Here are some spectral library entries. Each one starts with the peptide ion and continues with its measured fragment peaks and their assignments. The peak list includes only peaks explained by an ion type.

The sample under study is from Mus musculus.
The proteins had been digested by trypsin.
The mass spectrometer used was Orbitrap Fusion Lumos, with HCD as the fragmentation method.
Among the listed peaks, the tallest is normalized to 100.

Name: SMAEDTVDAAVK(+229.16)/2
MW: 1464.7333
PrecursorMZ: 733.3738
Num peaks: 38
143.081 27 AA internal
173.092 7 AE-CO internal
173.128 5 TV-CO internal
191.085 42 a(2)
199.071 4 DT-H2O internal
201.087 21 AE internal
201.123 4 TV internal
203.085 5 MA internal
217.082 12 DT internal
219.080 42 b(2)
227.066 4 ED-H2O internal
230.170 51 intact tag
245.077 6 ED internal
272.107 6 b(3)-H2O
290.117 20 b(3)
298.140 6 DTV-H2O internal
316.114 15 AED internal
316.151 4 DTV internal
328.114 10 EDT-H2O internal
346.124 5 EDT internal
376.276 100 y(1)
417.162 5 AEDT internal
419.160 6 b(4)
447.155 4 MAED internal
475.344 69 y(2)
534.188 3 b(5)
546.382 63 y(3)
617.223 4 b(6)-H2O
617.419 73 y(4)
635.235 4 b(6)
714.435 5 y(5)-H2O
831.513 37 y(6)
932.561 23 y(7)
1029.576 5 y(8)-H2O
1047.587 21 y(8)
1158.621 4 y(9)-H2O
1176.632 8 y(9)
1247.667 4 y(10)
Certainty: confident, 99%

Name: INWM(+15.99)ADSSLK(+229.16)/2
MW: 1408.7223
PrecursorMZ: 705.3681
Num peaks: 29
159.092 49 W immonium
191.085 4 M(+15.99)A-CO internal
200.139 4 a(2)
211.108 6 b(2)-NH3
219.080 5 M(+15.99)A internal
228.134 29 b(2)
230.170 27 intact tag
273.135 9 NW-CO internal
301.130 8 NW internal
334.107 3 M(+15.99)AD internal
334.122 12 WM(+15.99) internal
376.276 59 y(1)
397.187 5 b(3)-NH3
405.160 3 WM(+15.99)A internal
414.214 14 b(3)
448.165 6 NWM(+15.99) internal
489.360 36 y(2)
544.223 2 b(4)-NH3
558.382 2 y(3)-H2O
576.392 36 y(3)
645.414 5 y(4)-H2O
663.424 85 y(4)
760.440 6 y(5)-H2O
778.451 60 y(5)
831.477 10 y(6)-H2O
849.487 100 y(6)
932.524 48 y(7)-CH4SO
996.523 11 y(7)
1118.603 11 y(8)-CH4SO
Certainty: confident, 99%